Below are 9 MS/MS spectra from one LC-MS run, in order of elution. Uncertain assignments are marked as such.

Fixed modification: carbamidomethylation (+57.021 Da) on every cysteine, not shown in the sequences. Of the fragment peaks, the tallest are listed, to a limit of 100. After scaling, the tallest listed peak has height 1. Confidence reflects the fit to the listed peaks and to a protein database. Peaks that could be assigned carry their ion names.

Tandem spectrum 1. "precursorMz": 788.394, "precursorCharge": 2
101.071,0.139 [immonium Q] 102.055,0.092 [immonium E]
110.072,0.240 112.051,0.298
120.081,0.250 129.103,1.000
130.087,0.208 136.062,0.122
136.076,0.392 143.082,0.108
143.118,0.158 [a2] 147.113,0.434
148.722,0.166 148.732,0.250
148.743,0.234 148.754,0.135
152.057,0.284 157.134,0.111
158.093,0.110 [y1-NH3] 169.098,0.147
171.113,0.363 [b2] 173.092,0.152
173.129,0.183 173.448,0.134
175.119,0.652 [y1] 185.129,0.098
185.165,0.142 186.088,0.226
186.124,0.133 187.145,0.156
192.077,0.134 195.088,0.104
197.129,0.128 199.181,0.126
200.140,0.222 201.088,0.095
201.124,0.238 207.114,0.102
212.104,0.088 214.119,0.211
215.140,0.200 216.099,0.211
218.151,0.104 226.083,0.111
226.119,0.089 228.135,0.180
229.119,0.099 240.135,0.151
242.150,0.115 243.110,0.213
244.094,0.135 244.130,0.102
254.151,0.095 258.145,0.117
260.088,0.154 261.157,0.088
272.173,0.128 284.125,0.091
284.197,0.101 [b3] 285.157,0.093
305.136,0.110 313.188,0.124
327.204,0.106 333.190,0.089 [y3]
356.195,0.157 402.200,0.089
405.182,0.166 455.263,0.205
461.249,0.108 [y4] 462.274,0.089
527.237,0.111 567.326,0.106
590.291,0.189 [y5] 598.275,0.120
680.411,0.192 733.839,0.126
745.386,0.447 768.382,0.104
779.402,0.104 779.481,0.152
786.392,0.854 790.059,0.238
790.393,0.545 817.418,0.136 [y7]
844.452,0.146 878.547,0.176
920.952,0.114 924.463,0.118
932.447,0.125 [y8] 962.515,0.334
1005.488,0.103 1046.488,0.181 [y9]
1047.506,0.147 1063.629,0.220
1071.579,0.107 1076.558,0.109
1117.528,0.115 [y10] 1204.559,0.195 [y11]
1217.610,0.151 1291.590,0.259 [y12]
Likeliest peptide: VAISSANDNIEQASR isolated at M+1
Assignment confidence: 0.99
Alternative assignments: none
Chemical formula: C63H107N21O26; Theoretical neutral mass: 1573.7696 Da; Bond coverage: 11 of 14; Residues the ladder does not order: V1-A2, N9-I10, A13-S14

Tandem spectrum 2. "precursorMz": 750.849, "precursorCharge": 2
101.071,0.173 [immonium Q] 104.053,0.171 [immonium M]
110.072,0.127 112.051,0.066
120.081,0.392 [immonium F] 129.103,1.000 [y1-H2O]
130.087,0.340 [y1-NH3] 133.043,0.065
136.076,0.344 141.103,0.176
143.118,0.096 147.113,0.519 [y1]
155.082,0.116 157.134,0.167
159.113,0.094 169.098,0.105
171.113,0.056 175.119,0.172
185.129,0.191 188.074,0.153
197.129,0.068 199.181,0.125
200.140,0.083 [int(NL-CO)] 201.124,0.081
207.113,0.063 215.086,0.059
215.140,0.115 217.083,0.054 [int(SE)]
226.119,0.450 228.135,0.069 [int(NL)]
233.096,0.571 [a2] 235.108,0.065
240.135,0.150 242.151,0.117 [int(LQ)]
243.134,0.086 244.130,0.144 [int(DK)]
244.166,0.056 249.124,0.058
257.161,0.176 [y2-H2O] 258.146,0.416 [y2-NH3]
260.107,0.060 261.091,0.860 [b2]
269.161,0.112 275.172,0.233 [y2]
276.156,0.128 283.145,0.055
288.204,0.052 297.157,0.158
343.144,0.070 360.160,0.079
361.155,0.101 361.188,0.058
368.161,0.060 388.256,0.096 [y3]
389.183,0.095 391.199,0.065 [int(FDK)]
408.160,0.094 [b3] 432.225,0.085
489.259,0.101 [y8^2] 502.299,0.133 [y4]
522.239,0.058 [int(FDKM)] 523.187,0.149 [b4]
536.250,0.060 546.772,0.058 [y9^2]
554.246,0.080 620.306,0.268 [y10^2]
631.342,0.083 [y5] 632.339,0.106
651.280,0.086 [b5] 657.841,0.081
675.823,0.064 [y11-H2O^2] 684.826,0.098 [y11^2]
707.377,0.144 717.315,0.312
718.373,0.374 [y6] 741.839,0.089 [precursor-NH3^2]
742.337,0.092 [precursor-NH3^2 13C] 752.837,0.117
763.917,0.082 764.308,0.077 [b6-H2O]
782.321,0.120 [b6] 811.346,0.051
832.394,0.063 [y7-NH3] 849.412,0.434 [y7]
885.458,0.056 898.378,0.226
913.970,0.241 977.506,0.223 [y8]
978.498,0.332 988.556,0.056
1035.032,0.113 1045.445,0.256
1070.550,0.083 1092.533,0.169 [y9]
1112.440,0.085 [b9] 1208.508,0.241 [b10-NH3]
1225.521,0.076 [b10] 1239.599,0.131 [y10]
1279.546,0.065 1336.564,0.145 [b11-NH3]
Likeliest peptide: MEFDKMSENLQK isolated at M+1
Assignment confidence: 0.99
Alternative assignments: none
Chemical formula: C63H102N16O22S2; Theoretical neutral mass: 1498.6796 Da; Bond coverage: 11 of 11; Residues the ladder does not order: none

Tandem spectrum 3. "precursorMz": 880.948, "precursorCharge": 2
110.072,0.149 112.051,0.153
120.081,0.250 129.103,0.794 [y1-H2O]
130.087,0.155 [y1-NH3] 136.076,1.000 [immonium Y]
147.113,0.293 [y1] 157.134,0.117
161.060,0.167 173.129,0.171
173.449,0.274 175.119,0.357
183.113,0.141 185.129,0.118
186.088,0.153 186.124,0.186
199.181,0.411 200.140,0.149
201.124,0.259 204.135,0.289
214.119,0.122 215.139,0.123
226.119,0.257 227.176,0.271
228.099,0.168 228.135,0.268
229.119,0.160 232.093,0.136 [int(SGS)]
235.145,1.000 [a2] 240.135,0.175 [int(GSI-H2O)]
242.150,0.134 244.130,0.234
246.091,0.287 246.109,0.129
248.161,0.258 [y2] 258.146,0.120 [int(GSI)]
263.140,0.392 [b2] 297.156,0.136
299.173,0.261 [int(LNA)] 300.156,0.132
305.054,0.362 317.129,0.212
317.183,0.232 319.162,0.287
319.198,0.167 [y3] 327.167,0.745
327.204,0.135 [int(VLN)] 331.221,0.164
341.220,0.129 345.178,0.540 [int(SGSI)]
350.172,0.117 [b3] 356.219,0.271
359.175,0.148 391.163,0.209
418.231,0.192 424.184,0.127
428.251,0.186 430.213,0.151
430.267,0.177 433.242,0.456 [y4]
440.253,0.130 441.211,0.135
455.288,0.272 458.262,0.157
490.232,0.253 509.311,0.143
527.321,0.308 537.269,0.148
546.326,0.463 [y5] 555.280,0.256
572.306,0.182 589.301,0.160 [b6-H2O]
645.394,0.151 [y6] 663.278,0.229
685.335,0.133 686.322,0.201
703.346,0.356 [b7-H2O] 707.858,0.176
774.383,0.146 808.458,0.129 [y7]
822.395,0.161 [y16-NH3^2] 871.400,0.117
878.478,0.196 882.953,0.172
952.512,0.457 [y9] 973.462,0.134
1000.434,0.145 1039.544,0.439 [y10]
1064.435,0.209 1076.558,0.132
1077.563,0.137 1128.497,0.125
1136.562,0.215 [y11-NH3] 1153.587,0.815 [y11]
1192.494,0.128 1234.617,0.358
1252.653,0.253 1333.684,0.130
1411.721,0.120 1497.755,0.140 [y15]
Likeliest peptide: VYSGSINSGSYVLNATK isolated at M+1
Assignment confidence: 0.99
Alternative assignments: none
Chemical formula: C77H122N20O27; Theoretical neutral mass: 1758.8788 Da; Bond coverage: 12 of 16; Residues the ladder does not order: V1-Y2, G4-I6, G9-S10

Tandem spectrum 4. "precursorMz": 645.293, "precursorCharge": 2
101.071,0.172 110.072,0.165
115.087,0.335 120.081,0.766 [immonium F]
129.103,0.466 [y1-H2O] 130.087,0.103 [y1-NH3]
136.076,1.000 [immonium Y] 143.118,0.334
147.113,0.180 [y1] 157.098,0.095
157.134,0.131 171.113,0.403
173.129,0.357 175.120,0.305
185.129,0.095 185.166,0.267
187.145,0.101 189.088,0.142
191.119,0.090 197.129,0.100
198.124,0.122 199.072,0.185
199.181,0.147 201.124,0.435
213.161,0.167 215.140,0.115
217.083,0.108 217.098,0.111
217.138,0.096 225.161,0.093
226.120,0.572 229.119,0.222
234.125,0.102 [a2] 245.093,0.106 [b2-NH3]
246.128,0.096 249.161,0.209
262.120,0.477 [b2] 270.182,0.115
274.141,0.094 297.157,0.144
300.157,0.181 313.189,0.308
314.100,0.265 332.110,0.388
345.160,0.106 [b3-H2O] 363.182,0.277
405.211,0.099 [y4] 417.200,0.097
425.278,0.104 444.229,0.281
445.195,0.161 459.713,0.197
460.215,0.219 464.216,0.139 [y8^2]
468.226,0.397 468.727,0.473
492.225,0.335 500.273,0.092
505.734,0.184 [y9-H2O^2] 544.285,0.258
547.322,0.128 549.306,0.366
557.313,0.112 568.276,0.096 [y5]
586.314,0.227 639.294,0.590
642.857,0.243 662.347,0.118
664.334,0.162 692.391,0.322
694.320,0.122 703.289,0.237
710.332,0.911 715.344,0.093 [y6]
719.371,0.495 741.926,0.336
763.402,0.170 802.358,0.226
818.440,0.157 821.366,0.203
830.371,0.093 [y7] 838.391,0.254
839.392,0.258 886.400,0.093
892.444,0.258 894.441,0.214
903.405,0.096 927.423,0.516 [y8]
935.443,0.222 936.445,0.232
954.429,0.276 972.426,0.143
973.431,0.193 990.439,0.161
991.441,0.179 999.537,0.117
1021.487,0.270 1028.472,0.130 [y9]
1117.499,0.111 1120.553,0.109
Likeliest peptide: FNTPDFYSGNK
Assignment confidence: 0.99
Alternative assignments: none
Chemical formula: C59H80N14O19; Theoretical neutral mass: 1288.5724 Da; Bond coverage: 7 of 10; Termini: one end was not made by the enzyme; Residues the ladder does not order: F1-N2, S8-N10

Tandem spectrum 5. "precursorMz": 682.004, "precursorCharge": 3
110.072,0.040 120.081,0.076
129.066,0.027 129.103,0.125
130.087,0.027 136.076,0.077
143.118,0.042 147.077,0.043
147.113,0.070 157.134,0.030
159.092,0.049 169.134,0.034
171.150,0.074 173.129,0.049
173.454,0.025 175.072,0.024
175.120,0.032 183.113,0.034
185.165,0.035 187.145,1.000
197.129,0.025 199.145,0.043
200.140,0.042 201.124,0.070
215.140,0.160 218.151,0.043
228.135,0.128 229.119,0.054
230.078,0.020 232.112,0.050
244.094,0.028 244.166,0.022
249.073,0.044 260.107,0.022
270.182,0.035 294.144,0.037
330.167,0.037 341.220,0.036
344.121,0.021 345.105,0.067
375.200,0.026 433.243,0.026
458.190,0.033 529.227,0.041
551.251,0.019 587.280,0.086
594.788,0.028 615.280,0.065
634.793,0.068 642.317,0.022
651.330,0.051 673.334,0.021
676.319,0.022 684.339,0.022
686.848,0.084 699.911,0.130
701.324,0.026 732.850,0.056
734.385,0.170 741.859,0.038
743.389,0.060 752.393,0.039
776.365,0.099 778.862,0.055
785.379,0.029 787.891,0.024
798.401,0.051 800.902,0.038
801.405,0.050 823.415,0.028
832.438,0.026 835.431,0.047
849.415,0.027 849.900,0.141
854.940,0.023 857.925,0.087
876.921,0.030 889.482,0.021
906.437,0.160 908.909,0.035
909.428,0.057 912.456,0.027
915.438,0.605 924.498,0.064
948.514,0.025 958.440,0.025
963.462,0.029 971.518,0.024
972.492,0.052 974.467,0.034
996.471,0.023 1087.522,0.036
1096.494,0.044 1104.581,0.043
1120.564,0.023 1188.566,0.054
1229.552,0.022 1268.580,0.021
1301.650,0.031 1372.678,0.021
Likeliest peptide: not identified

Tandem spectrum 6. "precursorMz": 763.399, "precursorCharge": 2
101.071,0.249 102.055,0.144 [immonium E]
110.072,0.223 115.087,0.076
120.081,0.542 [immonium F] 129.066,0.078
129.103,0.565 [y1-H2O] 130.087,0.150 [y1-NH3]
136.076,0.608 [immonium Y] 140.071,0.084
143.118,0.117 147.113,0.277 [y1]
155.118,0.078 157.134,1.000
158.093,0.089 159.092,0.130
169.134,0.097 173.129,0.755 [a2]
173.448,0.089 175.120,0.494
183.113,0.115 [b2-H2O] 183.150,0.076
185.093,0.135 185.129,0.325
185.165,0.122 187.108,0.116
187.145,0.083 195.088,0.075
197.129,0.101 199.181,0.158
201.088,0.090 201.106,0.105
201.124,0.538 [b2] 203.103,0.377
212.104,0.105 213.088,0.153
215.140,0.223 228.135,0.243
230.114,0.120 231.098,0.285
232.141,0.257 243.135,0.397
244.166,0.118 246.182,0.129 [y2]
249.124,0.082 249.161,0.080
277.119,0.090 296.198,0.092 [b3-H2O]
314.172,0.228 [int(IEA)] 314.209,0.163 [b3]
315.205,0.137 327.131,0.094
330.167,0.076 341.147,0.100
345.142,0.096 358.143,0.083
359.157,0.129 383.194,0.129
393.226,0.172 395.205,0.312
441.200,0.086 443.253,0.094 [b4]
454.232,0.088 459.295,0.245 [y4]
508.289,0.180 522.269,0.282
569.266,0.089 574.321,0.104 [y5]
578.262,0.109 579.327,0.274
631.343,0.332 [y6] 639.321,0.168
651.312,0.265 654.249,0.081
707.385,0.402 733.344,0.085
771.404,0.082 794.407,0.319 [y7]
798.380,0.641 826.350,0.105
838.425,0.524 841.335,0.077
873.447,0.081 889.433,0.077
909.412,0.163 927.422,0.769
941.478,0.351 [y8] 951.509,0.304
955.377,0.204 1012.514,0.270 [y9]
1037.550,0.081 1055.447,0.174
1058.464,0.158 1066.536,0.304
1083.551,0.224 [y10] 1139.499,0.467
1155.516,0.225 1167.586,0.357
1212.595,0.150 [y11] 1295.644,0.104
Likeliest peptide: SIIEAAFYGN[Deamidated]NVVK
Assignment confidence: 0.95
Alternative assignments: none
Chemical formula: C70H108N16O22; Theoretical neutral mass: 1524.7824 Da; Bond coverage: 11 of 13; Residues the ladder does not order: S1-I2, N11-V12

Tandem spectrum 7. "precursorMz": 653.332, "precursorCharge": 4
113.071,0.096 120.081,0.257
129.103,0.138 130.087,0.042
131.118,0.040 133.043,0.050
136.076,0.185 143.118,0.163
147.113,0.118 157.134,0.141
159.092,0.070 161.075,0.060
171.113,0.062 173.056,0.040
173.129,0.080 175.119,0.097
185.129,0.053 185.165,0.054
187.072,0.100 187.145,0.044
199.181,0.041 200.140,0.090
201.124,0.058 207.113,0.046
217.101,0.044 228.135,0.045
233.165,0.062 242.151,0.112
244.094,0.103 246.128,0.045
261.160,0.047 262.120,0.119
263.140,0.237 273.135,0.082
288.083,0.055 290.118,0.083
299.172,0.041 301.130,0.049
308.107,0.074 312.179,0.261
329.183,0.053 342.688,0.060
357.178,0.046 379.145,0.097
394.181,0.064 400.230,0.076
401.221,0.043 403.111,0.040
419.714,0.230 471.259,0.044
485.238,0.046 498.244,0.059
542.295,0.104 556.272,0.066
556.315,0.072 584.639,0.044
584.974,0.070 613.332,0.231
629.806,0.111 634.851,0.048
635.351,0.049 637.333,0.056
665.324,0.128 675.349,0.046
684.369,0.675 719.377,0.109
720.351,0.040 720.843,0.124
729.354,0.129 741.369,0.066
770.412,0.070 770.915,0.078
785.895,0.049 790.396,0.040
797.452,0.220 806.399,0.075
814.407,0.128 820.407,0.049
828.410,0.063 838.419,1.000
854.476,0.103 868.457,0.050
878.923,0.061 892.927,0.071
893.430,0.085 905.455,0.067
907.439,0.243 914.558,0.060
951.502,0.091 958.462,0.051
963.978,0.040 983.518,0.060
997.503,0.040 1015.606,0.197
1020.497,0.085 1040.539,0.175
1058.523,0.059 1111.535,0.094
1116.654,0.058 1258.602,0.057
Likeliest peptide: no confident match

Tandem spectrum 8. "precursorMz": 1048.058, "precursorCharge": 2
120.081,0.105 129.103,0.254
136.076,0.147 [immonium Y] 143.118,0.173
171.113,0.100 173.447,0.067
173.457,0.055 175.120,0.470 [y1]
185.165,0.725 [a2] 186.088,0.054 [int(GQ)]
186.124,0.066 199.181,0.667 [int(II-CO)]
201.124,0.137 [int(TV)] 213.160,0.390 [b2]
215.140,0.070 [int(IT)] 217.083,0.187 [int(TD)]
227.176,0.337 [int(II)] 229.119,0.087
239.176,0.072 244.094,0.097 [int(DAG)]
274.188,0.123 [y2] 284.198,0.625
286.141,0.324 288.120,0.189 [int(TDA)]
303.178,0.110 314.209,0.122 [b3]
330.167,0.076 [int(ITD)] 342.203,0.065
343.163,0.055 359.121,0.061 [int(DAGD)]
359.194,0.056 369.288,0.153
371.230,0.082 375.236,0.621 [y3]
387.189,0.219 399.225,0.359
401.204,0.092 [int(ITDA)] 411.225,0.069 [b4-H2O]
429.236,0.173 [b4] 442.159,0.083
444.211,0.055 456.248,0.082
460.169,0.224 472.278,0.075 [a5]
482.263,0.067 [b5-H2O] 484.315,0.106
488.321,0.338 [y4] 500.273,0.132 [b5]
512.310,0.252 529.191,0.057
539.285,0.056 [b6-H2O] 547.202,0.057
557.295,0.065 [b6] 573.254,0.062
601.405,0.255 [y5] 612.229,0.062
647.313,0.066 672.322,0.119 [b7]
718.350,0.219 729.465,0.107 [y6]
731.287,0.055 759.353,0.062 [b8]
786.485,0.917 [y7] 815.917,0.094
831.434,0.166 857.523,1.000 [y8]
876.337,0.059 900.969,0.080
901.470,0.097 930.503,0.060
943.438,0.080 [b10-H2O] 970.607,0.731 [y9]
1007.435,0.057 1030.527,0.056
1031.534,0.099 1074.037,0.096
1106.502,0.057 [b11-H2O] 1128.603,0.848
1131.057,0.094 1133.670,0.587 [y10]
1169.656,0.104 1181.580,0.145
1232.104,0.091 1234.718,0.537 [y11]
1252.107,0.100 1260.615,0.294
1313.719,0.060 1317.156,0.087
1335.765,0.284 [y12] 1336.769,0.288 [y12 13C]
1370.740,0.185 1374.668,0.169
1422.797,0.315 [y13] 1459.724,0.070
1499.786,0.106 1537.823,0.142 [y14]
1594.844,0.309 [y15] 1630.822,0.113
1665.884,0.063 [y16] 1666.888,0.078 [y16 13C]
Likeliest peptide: VITDAGDSTTYLAGQIITVR isolated at M+1
Assignment confidence: 0.99
Alternative assignments: none
Chemical formula: C91H152N24O32; Theoretical neutral mass: 2093.1004 Da; Bond coverage: 18 of 19; Residues the ladder does not order: V1-I2

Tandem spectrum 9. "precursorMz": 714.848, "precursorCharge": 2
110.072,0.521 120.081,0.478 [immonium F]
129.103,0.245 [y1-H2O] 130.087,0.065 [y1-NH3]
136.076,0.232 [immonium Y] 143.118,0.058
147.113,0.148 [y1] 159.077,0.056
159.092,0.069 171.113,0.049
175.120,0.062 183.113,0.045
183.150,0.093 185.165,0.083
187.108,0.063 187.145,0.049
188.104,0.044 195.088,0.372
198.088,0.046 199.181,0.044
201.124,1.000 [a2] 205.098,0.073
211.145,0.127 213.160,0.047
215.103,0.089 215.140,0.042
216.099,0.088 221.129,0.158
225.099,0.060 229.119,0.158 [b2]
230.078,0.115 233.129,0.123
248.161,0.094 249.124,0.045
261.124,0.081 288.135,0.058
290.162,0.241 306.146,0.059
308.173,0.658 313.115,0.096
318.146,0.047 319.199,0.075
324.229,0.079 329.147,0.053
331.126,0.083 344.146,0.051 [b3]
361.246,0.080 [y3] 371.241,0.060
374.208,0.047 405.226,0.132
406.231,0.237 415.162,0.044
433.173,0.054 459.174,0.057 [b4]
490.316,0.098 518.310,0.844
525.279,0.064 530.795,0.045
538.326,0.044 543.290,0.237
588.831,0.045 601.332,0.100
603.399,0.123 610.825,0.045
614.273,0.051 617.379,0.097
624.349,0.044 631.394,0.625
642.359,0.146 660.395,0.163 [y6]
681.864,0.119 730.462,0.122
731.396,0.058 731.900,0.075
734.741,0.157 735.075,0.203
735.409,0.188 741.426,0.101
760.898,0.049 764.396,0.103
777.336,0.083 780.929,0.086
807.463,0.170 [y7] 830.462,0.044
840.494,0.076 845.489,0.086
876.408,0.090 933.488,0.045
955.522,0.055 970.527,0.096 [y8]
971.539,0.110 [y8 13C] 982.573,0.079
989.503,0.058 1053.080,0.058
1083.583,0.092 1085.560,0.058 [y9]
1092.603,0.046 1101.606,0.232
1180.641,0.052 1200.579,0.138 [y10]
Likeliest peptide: DIDN[Deamidated]YFGLETLK
Assignment confidence: 0.90
Alternative assignments: none
Chemical formula: C65H97N13O23; Theoretical neutral mass: 1427.6820 Da; Bond coverage: 7 of 11; Residues the ladder does not order: D1-I2, G7-E9, T10-L11

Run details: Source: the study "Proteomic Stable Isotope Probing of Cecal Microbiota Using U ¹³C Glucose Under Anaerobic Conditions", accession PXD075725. Proteins extracted from anaerobic cultures, FASP trypsin digestion (30 kDa filters), desalted; 1 µg peptides on XSelect CSH C18 nanoLC, 90 min gradient, Orbitrap Fusion DDA, HCD MS2 at 30,000 resolution, 5 m/z isolation window. Sample details: organism: mouse cecal microbiota; treatment: 100% U-13C glucose labelling; medium: deoxygenated M9 medium with 0.3 g/L sodium thioglycolate; setting: anaerobic incubation. The protease here was trypsin. The mass spectrometer used was Orbitrap Fusion Lumos, with HCD as the fragmentation method.